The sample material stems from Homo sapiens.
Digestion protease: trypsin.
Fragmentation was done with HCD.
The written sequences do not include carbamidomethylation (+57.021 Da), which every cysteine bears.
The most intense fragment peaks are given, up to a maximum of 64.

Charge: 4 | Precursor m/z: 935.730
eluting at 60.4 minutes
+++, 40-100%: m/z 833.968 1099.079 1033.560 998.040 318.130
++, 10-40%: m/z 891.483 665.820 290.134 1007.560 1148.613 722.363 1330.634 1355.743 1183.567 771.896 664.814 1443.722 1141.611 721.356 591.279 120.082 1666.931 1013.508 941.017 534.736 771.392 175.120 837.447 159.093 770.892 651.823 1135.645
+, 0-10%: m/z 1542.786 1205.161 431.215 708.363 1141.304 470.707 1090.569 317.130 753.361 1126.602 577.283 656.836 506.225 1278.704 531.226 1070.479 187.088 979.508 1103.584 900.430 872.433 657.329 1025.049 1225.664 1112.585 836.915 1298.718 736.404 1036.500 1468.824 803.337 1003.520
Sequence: MWISSAEHAGLFLVMANVDPTIGYKGITSFLVDR with an M+1 precursor - fairly high
Formula: C171H264N42O48S2; Monoisotopic mass: 3737.8950 Da; Protein match: Short/branched chain specific acyl-CoA dehydrogenase, mitochondrial (ACADSB, P45954); Precursor neutral mass: 3738.891 Da (M+1 peak); Stretches of unproven order: M1-W2, S4-G10, P20-T21, Y24-K25, G26-I27, S29-D33
Ions assigned: 833.968 y(15)++, 1099.079 y(20)++, 1033.560 y(19)++, 998.040 y(18)++, 318.130 b(2), 891.483 y(16)++, 665.820 b(12)++, 290.134 a(2), 1007.560 y(9), 1148.613 y(21)++, 722.363 b(13)++, 1330.634 b(12), 1355.743 y(12), 1183.567 b(11), 771.896 b(14)++, 1443.722 b(13), 120.082 imm(F), 1666.931 y(15), 941.017 y(17)++, 175.120 y(1), 837.447 y(7), 159.093 imm(W), 1542.786 b(14), 1205.161 y(22)++, 431.215 b(3), 1090.569 y(20)-NH3++, 317.130 internal-MAN, 1070.479 b(10), 1103.584 y(31)+++, 1025.049 y(19)-NH3++, 1298.718 y(11), 736.404 y(6), 1468.824 y(13)